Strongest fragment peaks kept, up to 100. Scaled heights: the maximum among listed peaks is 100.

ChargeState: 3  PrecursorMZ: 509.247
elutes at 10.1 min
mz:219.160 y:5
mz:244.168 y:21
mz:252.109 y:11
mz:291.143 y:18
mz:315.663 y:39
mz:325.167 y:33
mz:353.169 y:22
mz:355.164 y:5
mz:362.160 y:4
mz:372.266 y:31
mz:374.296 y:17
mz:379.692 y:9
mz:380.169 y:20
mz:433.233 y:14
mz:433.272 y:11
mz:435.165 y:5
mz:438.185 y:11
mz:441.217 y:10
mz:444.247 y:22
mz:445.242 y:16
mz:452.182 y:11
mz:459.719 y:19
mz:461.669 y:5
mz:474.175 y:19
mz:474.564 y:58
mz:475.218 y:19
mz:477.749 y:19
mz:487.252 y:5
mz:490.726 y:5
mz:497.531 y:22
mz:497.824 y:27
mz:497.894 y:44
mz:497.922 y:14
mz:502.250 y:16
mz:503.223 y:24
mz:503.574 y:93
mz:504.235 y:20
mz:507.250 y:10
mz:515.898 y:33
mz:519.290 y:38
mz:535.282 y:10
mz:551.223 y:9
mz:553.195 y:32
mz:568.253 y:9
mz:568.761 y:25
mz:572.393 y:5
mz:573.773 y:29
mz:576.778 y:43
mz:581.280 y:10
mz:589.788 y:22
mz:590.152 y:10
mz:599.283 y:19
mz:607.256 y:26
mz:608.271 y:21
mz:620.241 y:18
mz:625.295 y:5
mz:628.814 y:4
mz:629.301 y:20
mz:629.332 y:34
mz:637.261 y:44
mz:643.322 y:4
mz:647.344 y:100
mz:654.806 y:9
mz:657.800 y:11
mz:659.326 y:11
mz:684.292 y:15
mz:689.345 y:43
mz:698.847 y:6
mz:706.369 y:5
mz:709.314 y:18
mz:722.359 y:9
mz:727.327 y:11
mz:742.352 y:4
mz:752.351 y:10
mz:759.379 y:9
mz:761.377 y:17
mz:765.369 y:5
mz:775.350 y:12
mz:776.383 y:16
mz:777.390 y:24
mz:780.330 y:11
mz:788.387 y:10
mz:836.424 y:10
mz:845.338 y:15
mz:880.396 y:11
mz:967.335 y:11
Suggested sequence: NHQQELEQSEKR (confident)
PTMs: none; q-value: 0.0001
Ions assigned: 252.11 -> b2, 315.66 -> y5-NH3(2+), 362.16 -> b3-H2O, 379.69 -> y6-H2O(2+), 380.17 -> b3, 445.24 -> y7(2+), 503.57 -> precursor-NH3(3+), 504.24 -> b8(2+), 519.29 -> y4, 620.24 -> b5-NH3, 628.81 -> y10-H2O(2+), 629.30 -> y10-NH3(2+), 629.33 -> y5-H2O, 637.26 -> b5, 647.34 -> y5, 776.38 -> y6

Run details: Source species: Flavobacterium sp. F52. Recorded for this sample: strain: DSM2064 (UW101); material: whole cells; medium: minimal A medium with glucose. Peptides were produced with trypsin as the protease. The peptides were measured on Orbitrap Fusion.